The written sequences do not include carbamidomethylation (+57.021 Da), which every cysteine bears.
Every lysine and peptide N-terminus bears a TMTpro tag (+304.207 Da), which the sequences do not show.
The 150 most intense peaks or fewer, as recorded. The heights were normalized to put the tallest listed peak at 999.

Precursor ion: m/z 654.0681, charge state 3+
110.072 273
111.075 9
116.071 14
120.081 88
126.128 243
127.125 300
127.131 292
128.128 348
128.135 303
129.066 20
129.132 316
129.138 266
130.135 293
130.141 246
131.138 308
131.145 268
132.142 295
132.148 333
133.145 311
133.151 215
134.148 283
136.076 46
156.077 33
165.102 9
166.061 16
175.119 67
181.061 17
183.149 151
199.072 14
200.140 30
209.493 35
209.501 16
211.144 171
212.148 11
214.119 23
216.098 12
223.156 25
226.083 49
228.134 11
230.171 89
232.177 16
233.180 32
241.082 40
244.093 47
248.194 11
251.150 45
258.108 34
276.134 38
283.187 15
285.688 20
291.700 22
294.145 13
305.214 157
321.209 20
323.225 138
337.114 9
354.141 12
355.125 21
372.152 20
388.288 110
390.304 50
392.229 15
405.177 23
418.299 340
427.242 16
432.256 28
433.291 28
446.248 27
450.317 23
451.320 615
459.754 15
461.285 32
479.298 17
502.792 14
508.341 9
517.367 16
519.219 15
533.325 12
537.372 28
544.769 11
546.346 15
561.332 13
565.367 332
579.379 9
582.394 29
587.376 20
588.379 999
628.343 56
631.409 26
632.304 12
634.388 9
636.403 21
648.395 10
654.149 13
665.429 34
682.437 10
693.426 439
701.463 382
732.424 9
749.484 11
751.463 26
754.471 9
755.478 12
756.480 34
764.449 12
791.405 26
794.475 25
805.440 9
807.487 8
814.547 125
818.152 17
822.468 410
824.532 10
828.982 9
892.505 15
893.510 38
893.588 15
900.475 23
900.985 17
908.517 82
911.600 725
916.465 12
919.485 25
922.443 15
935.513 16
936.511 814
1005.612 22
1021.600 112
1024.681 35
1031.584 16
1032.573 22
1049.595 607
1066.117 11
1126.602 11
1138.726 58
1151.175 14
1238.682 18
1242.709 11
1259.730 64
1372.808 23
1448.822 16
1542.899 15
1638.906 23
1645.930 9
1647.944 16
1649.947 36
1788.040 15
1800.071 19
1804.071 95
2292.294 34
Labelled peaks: H immonium = 110.072, H immonium iso1 = 111.075, F immonium = 120.081, reporter = 126.128, reporter = 127.125, reporter = 127.131, reporter = 128.128, reporter = 128.135, reporter = 129.132, reporter = 129.138, reporter = 130.135, reporter = 130.141, reporter = 131.138, reporter = 131.145, reporter = 132.142, reporter = 132.148, reporter = 133.145, reporter = 133.151, reporter = 134.148, internal LP-CO = 183.149, internal NL-CO = 200.140, internal LP = 211.144, internal LP iso1 = 212.148, internal EN-CO = 216.098, internal LH-CO = 223.156, internal EN-H2O = 226.083, internal NL = 228.134, internal EN = 244.093, internal LH = 251.150, internal QE = 258.108, internal FQ = 276.134, tag ion = 305.214, internal QEN-H2O = 354.141, internal QEN = 372.152, a1 = 390.304, internal FQE = 405.177, b1 = 418.299, y1 = 451.320, internal PLLH = 461.285, internal FQEN = 519.219, a2 = 537.372, b2 = 565.367, y2 = 588.379, y8++ = 634.388, prec-NH3+++ = 648.395, a3 = 665.429, b3 = 693.426, y3 = 701.463, a4 = 794.475, b4-NH3 = 805.440, y4 = 814.547, b4 = 822.468, a5 = 908.517, y5 = 911.600, b5-NH3 = 919.485, b5 = 936.511, a6 = 1021.600, y6 = 1024.681, b6-H2O = 1031.584, b6-NH3 = 1032.573, b6 = 1049.595, y7 = 1138.726, b8-NH3 = 1242.709, b8 = 1259.730, b9 = 1372.808, y10 = 1542.899
Sequences that fit:
1) LFQENLPLLHK: very high
Share of listed intensity explained: 86% | Cleavages seen: 10 of 10 | Protein match: Pleckstrin homology domain-containing family M member 2 (PLEKHM2, A0A9F2R5F6) | Residues: 106-116 | Measured neutral mass: 1959.182 Da | Residues the ladder does not order: none

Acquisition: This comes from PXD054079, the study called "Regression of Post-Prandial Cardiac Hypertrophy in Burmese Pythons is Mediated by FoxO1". The sample was obtained from Python bivittatus. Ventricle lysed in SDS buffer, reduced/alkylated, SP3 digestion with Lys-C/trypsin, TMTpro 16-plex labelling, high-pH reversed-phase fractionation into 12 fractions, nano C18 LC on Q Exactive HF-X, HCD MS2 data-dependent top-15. Sample details: material: heart ventricle tissue; mixed: pooled feeding timepoints (TMT multiplex). Protein digestion was performed with trypsin. The measurements were made on Q Exactive HF-X. Fragment peaks have been charge-reduced to 1+ wherever their charge could be determined.